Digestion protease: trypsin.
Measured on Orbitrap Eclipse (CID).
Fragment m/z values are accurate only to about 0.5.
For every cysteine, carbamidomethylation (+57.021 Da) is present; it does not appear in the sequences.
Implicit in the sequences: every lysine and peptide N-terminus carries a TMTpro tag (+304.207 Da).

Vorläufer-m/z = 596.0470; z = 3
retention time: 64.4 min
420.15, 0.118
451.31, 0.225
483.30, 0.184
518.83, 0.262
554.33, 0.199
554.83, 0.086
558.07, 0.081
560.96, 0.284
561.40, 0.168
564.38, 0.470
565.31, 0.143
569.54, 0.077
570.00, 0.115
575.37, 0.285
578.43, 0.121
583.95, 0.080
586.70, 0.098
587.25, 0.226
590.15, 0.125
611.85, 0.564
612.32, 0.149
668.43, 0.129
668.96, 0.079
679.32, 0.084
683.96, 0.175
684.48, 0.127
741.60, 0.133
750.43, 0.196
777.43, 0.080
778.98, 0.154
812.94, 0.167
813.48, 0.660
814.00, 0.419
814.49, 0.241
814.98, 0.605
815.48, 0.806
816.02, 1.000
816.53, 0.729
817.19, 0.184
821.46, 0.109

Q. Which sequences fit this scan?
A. DKLAADLK, probability 0.99

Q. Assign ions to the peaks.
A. 420.15 is b1, 451.31 is y1, 483.30 is b3^2, 518.83 is b4^2, 554.33 is b5^2, 564.38 is y2, 565.31 is y2 isotope, 590.15 is parent-H2O^3, 611.85 is b6^2, 668.43 is b7^2, 679.32 is y3, 683.96 is y7^2, 750.43 is y4, 821.46 is y5

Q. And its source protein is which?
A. Transcriptional regulator (KY5_1756c, A0A291Q5R2), residues 30 to 37; the same sequence is also encoded elsewhere (other genes: 1).

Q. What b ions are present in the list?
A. b1, b3, b4, b5, b6 and b7.